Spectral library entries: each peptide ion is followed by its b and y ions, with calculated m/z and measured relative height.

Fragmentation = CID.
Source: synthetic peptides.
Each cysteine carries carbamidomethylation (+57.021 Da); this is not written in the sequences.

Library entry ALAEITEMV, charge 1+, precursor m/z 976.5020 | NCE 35
385.208 4 (b4)
479.217 1 (y4)
498.292 10 (b5)
592.301 3 (y5)
599.340 12 (b6)
721.344 2 (y6)
728.383 62 (b7)
792.381 2 (y7)
859.423 100 (b8)

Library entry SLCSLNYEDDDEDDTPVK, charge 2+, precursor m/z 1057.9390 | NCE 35
343.234 14 (y3)
361.154 3 (b3)
444.282 12 (y4)
448.186 2 (b4)
559.309 6 (y5)
561.270 6 (b5)
639.254 2 (y11 2+)
674.336 11 (y6)
675.313 8 (b6)
803.378 17 (y7)
834.350 2 (y14 2+)
838.376 20 (b7)
877.866 1 (y15 2+)
918.405 15 (y8)
957.881 59 (y16 2+)
967.419 9 (b8)
1014.423 4 (y17 2+)
1033.432 22 (y9)
1082.446 4 (b9)
1148.459 62 (y10)
1197.473 5 (b10)
1277.502 100 (y11)
1312.500 6 (b11)
1440.565 65 (y12)
1441.542 36 (b12)
1554.608 71 (y13)
1556.569 7 (b13)
1667.692 8 (y14)
1671.596 9 (b14)
1754.724 24 (y15)
1772.644 11 (b15)
1968.765 3 (b17)

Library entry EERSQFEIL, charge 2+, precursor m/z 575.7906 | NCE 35
245.186 9 (y2)
374.229 2 (y3)
415.194 2 (b3)
453.701 15 (b7 2+)
502.226 24 (b4)
510.243 100 (b8 2+)
521.297 2 (y4)
630.284 4 (b5)
777.353 5 (b6)
906.395 25 (b7)
1019.479 6 (b8)

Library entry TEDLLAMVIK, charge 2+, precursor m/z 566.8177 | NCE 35
231.098 33 (b2)
260.197 7 (y2)
337.717 1 (y6 2+)
346.124 24 (b3)
359.265 13 (y3)
459.209 23 (b4)
490.306 26 (y4)
516.294 3 (y9 2+)
561.343 44 (y5)
572.293 2 (b5)
643.330 13 (b6)
674.427 42 (y6)
774.370 7 (b7)
787.511 19 (y7)
873.439 11 (b8)
902.538 100 (y8)
986.523 14 (b9)

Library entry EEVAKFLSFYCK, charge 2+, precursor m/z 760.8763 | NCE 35
259.092 6 (b2)
307.143 14 (y2)
358.161 8 (b3)
429.198 6 (b4)
470.207 16 (y3)
546.781 11 (y8 2+)
557.293 5 (b5)
582.299 11 (y9 2+)
617.275 19 (y4)
631.834 55 (y10 2+)
687.824 10 (b11 2+)
696.355 22 (y11 2+)
704.361 68 (b6)
817.391 61 (y6)
904.477 6 (b8)
964.460 100 (y7)
1051.546 9 (b9)
1092.555 34 (y8)
1163.592 31 (y9)
1214.609 9 (b10)
1262.660 7 (y10)
1374.640 7 (b11)

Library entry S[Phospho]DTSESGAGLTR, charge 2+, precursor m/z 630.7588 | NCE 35
276.167 46 (y2)
283.033 8 (b2)
331.185 3 (y7 2+)
384.080 21 (b3)
389.251 10 (y3)
395.706 1 (y8 2+)
439.222 3 (y9 2+)
446.272 74 (y4)
471.112 6 (b4)
489.746 9 (y10 2+)
517.309 36 (y5)
547.260 6 (y11 2+)
574.331 59 (y6)
600.155 26 (b5)
661.363 100 (y7)
687.187 7 (b6)
744.208 4 (b7)
790.405 25 (y8)
815.245 14 (b8)
872.267 4 (b9)
877.437 44 (y9)
978.485 6 (y10)
985.351 15 (b10)
1086.399 5 (b11)

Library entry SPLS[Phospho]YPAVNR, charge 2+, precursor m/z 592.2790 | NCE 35
175.119 1 (y1)
185.092 3 (b2)
278.664 1 (y5 2+)
289.162 13 (y2)
298.176 10 (b3)
360.195 2 (y6 2+)
388.230 8 (y3)
443.695 3 (y7 2+)
459.267 8 (y4)
465.174 3 (b4)
500.237 14 (y8 2+)
548.763 21 (y9 2+)
556.320 100 (y5)
628.238 6 (b5)
719.383 25 (y6)
796.328 2 (b7)
886.382 17 (y7)
999.466 4 (y8)
1009.439 1 (b9)

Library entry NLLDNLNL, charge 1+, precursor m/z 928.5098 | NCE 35
341.218 5 (b3)
456.245 12 (b4)
473.272 5 (y4)
570.288 22 (b5)
588.299 11 (y5)
683.372 100 (b6)
701.383 21 (y6)
797.415 44 (b7)
814.467 4 (y7)

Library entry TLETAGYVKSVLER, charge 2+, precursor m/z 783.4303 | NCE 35
304.162 4 (y2)
344.182 5 (b3)
415.758 1 (y7 2+)
417.246 8 (y3)
445.229 4 (b4)
497.290 4 (y8 2+)
516.314 14 (y4)
525.801 6 (y9 2+)
561.319 15 (y10 2+)
573.288 3 (b6)
575.311 2 (b11 2+)
603.346 52 (y5)
611.843 75 (y11 2+)
676.364 74 (y12 2+)
696.374 1 (b13 2+)
731.441 55 (y6)
732.906 22 (y13 2+)
736.351 9 (b7)
830.509 54 (y7)
835.420 6 (b8)
963.515 2 (b9)
993.573 33 (y8)
1050.594 100 (y9)
1121.631 35 (y10)
1149.615 4 (b11)
1222.679 21 (y11)
1262.699 4 (b12)
1351.722 19 (y12)
1391.742 8 (b13)

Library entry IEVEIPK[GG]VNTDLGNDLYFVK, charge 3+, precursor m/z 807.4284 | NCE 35
243.134 8 (b2)
342.202 8 (b3)
393.250 3 (y3)
471.245 17 (b4)
534.790 1 (y9 2+)
556.313 11 (y4)
584.329 21 (b5)
669.397 3 (y5)
676.856 4 (b11 2+)
681.382 1 (b6)
699.849 3 (y12 2+)
733.398 2 (b12 2+)
749.383 3 (y13 2+)
761.909 2 (b13 2+)
784.424 3 (y6)
870.452 1 (y14 2+)
876.444 1 (b15 2+)
898.467 4 (y7)
918.978 100 (y15 2+)
923.520 2 (b7)
955.488 19 (y8)
975.520 29 (y16 2+)
1014.518 1 (b17 2+)
1022.588 3 (b8)
1040.042 9 (y17 2+)
1068.572 6 (y9)
1089.576 38 (y18 2+)
1137.586 5 (b19 2+)
1154.097 7 (y19 2+)
1183.599 3 (y10)
1284.647 2 (y11)
1398.690 2 (y12)

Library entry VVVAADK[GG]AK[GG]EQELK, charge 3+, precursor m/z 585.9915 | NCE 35
199.144 9 (b2)
298.213 3 (b3)
369.250 1 (b4)
444.743 2 (y6 2+)
480.261 1 (y7 2+)
555.314 1 (b6)
601.330 3 (y8 2+)
646.341 1 (y5)
658.844 5 (y9 2+)
694.362 14 (y10 2+)
729.881 20 (y11 2+)
748.889 2 (b12 2+)
779.415 100 (y12 2+)
797.452 1 (b7)
805.431 1 (b13 2+)
828.949 6 (y13 2+)
868.489 1 (b8)

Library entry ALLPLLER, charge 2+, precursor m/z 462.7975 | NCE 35
185.128 24 (b2)
298.213 38 (b3)
304.162 2 (y2)
314.195 13 (y5 2+)
370.737 38 (y6 2+)
417.246 2 (y3)
508.349 1 (b5)
621.433 2 (b6)
627.382 100 (y5)
740.466 22 (y6)

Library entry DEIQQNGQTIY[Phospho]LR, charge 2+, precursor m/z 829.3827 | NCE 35
245.077 3 (b2)
288.203 10 (y2)
358.161 9 (b3)
486.219 7 (b4)
522.747 1 (y8 2+)
531.233 100 (y3)
586.777 5 (y9 2+)
614.278 11 (b5)
644.317 16 (y4)
650.806 37 (y10 2+)
707.348 32 (y11 2+)
728.321 16 (b6)
745.364 34 (y5)
771.869 15 (y12 2+)
785.342 15 (b7)
873.423 3 (y6)
913.401 13 (b8)
930.444 26 (y7)
1014.449 5 (b9)
1044.487 26 (y8)
1127.533 27 (b10)
1172.546 5 (y9)
1300.604 2 (y10)
1370.562 8 (b11)
1413.689 1 (y11)
1483.646 7 (b12)